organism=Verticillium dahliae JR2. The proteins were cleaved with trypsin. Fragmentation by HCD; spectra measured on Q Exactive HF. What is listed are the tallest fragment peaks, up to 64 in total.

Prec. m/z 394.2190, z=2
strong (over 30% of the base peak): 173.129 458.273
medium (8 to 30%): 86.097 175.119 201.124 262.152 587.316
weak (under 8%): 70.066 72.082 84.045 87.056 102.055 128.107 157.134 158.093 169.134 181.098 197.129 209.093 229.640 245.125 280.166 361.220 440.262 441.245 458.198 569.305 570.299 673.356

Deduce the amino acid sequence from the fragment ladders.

The precursor at m/z 394.2190 with charge 2+ has a neutral mass of 786.423 Da.

From a start of water plus a proton (19.018), the y ions read from the C-terminal end:
y1 175.119: +156.101 = R
y2 262.152: +87.033 = S
y3 361.220: +99.068 = V
y4 458.273: +97.053 = P
y5 587.316: +129.043 = E
From the last y ion to the whole peptide (MH+): 200.11 = a gap that fits L/I + S, or T + V (order open)

So far the sequence reads <200.11>EPVSR, with masses in place of the unread parts.

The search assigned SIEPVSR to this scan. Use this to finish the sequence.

- SI: calculated 200.116, observed 200.11
The whole peptide comes to 786.424 Da, against 786.423 measured.

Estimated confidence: 99%
Peak annotations: 70.066 imm. P, 72.082 imm. V, 84.045 imm. E-H2O, 86.097 imm. L/I, 102.055 imm. E, 158.093 y1-NH3, 169.134 internal PV-CO, 173.129 a2, 175.119 y1, 197.129 internal PV, 201.124 b2, 229.640 y4 2+, 245.125 y2-NH3, 262.152 y2, 361.220 y3, 440.262 y4-H2O, 441.245 y4-NH3, 458.273 y4, 569.305 y5-H2O, 587.316 y5